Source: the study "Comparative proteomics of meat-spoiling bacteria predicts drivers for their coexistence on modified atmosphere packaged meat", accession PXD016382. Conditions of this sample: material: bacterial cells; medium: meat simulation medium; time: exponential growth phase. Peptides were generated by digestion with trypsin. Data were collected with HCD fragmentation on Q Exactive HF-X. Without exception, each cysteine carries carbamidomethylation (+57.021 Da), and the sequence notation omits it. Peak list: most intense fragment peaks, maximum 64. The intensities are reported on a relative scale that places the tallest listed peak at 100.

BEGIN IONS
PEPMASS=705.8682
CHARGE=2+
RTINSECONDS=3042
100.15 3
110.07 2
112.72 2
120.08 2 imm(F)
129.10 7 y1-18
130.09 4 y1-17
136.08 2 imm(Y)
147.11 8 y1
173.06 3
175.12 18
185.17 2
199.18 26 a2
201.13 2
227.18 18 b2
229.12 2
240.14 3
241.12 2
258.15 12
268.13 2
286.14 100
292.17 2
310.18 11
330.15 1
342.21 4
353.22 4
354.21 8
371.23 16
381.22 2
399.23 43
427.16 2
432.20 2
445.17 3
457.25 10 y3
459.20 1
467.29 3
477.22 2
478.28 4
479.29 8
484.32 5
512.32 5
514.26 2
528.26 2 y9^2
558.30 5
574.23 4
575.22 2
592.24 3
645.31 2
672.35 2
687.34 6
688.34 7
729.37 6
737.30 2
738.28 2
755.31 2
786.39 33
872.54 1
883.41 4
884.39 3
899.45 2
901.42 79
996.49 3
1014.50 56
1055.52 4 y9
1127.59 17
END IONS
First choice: LIEPTDGDIYFK, 0.80; LIEPTDGDIFYK, 0.05
The peaks leave doubt about the order of one residue pair.
Looks chimeric with: GDILIDGGNTFYK, charge 2, m/z 706.87; its peaks: 173.06 (b2), 286.14 (b3), 310.18 (y2), 399.23 (b4), 512.32 (b5), 558.30 (y4), 672.35 (y5), 729.37 (y6), 786.39 (y7), 901.42 (y8), 1014.50 (y9), 1127.59 (y10)